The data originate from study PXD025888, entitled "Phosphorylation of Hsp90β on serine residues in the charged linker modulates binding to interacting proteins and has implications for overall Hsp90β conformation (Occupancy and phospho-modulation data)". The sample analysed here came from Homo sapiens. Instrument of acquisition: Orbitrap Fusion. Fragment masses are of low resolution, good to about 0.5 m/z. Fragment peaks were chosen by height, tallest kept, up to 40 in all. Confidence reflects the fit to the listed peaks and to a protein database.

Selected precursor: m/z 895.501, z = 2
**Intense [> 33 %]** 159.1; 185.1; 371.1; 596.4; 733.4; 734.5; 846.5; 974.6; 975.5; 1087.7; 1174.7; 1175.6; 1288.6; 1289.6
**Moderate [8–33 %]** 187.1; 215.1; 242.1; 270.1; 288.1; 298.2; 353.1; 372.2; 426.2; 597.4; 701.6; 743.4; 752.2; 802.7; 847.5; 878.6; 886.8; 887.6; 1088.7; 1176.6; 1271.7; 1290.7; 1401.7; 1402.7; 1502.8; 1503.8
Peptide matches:
1) WTTLNSLQLHGLQLR[Label:13C(6)15N(4)] (99%)
Modified residues: a heavy SILAC label on R15 | Molecular formula: C74[13C]6H130N20[15N]4O22 | Matched intensity: 83% | From protein: RNA cytosine C(5)-methyltransferase NSUN2 (NSUN2, Q08J23) | Taxon: Homo sapiens | Precursor neutral mass: 1788.987 Da | Stretches of unproven order: G11-L12
Interpreted peaks: 733.4 y6+, 596.4 y5+, 1288.6 y11+, 974.6 y8+, 1289.6 y11+ iso1, 846.5 y7+, 1174.7 y10+, 371.1 b3-H2O+, 1087.7 y9+, 1175.6 y10+ iso1, 975.5 y8+ iso1, 185.1 y1+, 734.5 y6+ iso1, 1088.7 y9+ iso1, 847.5 y7+ iso1, 752.2 y13++, 426.2 y3+, 1502.8 y13+, 270.1 b2-H2O+, 701.6 y12++, 1401.7 y12+, 1402.7 y12+ iso1, 597.4 y5+ iso1, 288.1 b2+, 298.2 y2+, 886.8 precursor-H2O++, 802.7 y14++, 372.2 b3-H2O+ iso1, 1271.7 y11-NH3+